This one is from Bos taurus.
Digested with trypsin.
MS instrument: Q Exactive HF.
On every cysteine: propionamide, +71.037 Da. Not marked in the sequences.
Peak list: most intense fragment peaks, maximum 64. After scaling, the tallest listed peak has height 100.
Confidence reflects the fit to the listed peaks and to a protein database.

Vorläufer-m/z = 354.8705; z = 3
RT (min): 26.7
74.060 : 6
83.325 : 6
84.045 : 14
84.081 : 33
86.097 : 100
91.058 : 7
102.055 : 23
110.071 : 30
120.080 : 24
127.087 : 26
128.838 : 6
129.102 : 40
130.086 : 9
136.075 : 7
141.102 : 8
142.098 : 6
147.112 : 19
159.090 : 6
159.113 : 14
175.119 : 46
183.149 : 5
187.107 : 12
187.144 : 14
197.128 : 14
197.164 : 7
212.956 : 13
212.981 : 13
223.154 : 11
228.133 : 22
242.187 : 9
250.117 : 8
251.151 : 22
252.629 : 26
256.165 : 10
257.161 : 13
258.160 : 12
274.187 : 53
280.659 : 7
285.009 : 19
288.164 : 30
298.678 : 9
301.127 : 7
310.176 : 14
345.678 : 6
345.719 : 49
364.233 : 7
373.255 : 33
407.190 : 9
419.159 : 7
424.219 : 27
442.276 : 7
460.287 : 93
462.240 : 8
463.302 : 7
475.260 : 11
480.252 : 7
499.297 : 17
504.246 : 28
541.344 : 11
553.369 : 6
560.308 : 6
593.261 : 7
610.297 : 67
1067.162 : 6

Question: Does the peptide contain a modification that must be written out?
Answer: Yes. Modification entry: oxidation on M3.

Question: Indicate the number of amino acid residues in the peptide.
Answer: It has 9 residues.

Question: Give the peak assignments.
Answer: 175.119 [y1 +R] | 274.187 [y2 +V] | 373.255 [y3 +V] | 460.287 [y4 +S] | 475.260 [y8²⁺] | 242.187 [b2 +LK] | 504.246 [b4 +M[+15.9949]D] | 252.629 [b4²⁺] | 345.678 [b6²⁺ +VS] | 257.161 [y2-NH3] | 442.276 [y4-H2O] | 541.344 [y5-H2O] | 84.081 [imm K-NH3] | 86.097 [imm L/I]

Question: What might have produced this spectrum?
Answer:
1. LKM[+15.9949]DVSVVR 99%

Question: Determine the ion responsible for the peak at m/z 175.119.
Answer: Assignment for m/z 175.119: y1, i.e. the last residue (R), charge 1+.

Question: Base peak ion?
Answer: The signal at m/z 86.097 is annotated imm L/I: the immonium ion of leucine or isoleucine.